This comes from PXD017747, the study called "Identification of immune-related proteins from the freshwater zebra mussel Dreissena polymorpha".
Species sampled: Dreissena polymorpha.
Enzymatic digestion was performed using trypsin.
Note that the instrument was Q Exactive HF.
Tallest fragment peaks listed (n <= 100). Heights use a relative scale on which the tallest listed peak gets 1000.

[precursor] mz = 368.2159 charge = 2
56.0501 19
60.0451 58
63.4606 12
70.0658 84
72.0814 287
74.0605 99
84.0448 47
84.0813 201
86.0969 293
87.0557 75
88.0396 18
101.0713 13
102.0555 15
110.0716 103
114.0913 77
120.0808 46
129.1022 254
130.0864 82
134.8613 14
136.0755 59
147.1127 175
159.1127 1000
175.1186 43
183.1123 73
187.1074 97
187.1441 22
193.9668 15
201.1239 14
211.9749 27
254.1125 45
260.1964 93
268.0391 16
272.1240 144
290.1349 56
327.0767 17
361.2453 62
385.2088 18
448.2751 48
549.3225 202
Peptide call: SVTSTLK 0.98
Molecular formula: C31H58N8O12
Theoretical neutral mass: 734.4174 Da
Explained intensity: 80%
Cleavages seen: 5 of 6
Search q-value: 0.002
Protein match: Dolichyl-diphosphooligosaccharide--protein glycosyltransferase subunit 2 (DPMN_069810, A0A9D3YZQ2)
Protein positions: 73-79
Organism: Dreissena polymorpha
Observed mass: 734.417 Da
Order not shown by the fragments: S1-V2
Peak assignments: 60.0451 a1, 72.0814 V immonium, 74.0605 T immonium, 84.0813 K-NH3 immonium, 86.0969 L/I immonium, 129.1022 y1-H2O, 130.0864 y1-NH3, 147.1127 y1, 159.1127 a2, 183.1123 internal-VT-H2O, 187.1074 b2, 201.1239 internal-VT, 260.1964 y2, 272.1240 internal-TST-H2O, 290.1349 internal-TST, 361.2453 y3, 448.2751 y4, 549.3225 y5